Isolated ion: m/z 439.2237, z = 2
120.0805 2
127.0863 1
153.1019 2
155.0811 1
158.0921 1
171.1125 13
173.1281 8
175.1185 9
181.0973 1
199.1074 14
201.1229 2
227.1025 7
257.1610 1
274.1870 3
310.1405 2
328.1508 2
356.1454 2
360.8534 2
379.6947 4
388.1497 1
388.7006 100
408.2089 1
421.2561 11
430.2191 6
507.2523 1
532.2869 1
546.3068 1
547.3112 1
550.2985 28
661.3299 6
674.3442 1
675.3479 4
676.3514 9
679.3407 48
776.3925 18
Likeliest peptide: TPEEFVR
Probability correct: 99%
Formula: C39H60N10O13
Calculated mass: 876.4341 Da
Precursor error: -1.5 ppm
Observed mass: 876.433 Da
Residues whose order the peaks leave open: none
Fragment assignments:
| m/z | ion |
|---|---|
| 120.08 | imm F |
| 158.09 | y1-NH3+ |
| 171.11 | a2+ |
| 175.12 | y1+ |
| 181.10 | b2-H2O+ |
| 199.11 | b2+ |
| 227.10 | int. PE |
| 257.16 | y2-NH3+ |
| 274.19 | y2+ |
| 310.14 | b3-H2O+ |
| 328.15 | b3+ |
| 356.15 | int. PEE |
| 379.69 | y6-H2O++ |
| 388.70 | y6++ |
| 421.26 | y3+ |
| 430.22 | p-H2O++ |
| 532.29 | y4-H2O+ |
| 550.30 | y4+ |
| 661.33 | y5-H2O+ |
| 679.34 | y5+ |
| 776.39 | y6+ |

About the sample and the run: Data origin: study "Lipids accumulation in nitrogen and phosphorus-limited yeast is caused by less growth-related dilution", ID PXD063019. Organisms in this study: Yarrowia lipolytica and Rhodotorula toruloides. Protein cleavage by trypsin. For these spectra the fragmentation method was HCD.